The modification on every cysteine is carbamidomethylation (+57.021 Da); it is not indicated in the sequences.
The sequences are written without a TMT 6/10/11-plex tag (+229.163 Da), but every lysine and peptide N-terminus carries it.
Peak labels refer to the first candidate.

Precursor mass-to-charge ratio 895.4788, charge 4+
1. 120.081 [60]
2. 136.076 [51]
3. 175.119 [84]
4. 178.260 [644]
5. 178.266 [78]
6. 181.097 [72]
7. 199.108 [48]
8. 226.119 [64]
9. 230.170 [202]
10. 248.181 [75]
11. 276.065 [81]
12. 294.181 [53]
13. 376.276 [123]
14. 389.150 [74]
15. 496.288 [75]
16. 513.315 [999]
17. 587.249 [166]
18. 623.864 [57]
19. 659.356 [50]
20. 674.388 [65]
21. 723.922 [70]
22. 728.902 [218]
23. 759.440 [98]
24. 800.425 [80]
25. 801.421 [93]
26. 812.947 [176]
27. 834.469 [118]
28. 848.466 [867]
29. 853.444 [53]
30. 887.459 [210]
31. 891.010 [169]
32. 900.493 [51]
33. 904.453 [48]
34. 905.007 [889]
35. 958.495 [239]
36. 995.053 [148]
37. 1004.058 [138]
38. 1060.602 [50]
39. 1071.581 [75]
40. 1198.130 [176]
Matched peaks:
175.12: y1
181.10: int PT-18
199.11: int PT
226.12: int PQ
230.17: tag ion
276.07: int CD
389.15: int LCD
496.29: y4-17
513.32: y4
587.25: int PTLCD
659.36: b4
728.90: b11(2+)
800.43: y7
812.95: b13(2+)
848.47: b14(2+)
887.46: y8
900.49: b6
905.01: b15(2+)
958.50: y9
995.05: b17-18(2+)
1004.06: b17(2+)
1060.60: b18(2+)
1071.58: y10
1198.13: b20(2+)
Peptide call: ATEQLQTALRDPAALPTLCDLLASATDPQIR
P(correct): 0.99
Chemical formula: C151[13C]4H261N42[15N]O51S | Share of listed intensity explained: 74% | Bonds covered: 15 of 30 | Stretches of unproven order: A1-Q4, L5-Q6, T7-D11, P12-A13, P16-T17, C19-D20, A25-D27, P28-I30

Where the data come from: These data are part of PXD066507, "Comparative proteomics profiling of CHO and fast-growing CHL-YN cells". Source organism: Cricetulus griseus. Sample details: tmt channels: CHO-K1-IgG cells, CHL-YN-IgG cells, lung tissue (triplicates); fraction: 12. The proteins were cleaved with trypsin. Setup: Orbitrap Fusion Lumos, HCD.